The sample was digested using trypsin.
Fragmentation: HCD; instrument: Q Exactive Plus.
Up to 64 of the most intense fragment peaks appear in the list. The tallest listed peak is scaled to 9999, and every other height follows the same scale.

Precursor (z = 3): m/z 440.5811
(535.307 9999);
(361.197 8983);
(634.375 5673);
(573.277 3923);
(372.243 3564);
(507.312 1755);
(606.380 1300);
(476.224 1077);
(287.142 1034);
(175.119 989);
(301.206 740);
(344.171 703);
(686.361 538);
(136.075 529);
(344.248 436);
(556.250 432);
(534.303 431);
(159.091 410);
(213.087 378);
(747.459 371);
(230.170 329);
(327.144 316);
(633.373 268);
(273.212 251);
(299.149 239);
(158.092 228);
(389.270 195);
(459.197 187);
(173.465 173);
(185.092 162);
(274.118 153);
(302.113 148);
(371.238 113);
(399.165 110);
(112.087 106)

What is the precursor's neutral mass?
The calculation (m/z − 1.00728) × 3 returns 1318.721 Da.

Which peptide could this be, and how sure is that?
[TMT6plex]-AAYVLPDWR - 99%

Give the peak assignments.
112.09 (Imm-R-NH3), 136.08 (Imm-Y), 158.09 (y1-NH3), 159.09 (Imm-W), 175.12 (y1), 185.09 (internal-PD-CO), 213.09 (internal-PD), 230.17 (tag ion), 273.21 (a1), 274.12 (internal-DW-CO), 287.14 (y4^2), 301.21 (b1), 302.11 (internal-DW), 344.17 (y2-NH3), 344.25 (a2), 361.20 (y2), 372.24 (b2), 399.17 (internal-PDW), 459.20 (y3-NH3), 476.22 (y3), 507.31 (a3), 535.31 (b3), 556.25 (y4-NH3), 573.28 (y4), 606.38 (a4), 634.38 (b4), 686.36 (y5), 747.46 (b5)

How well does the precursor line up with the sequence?
Theory gives m/z 440.5818; the error is then -1.7 ppm.

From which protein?
SGNH hydrolase-type esterase domain-containing protein (CTHT_0024070, G0S548, Chaetomium thermophilum), residues 248 to 256.

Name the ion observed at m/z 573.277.
That's y4 at m/z 573.277, in other words the last 4 residues (PDWR), charge 1+.

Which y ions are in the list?
y1, y2, y3, y4 and y5.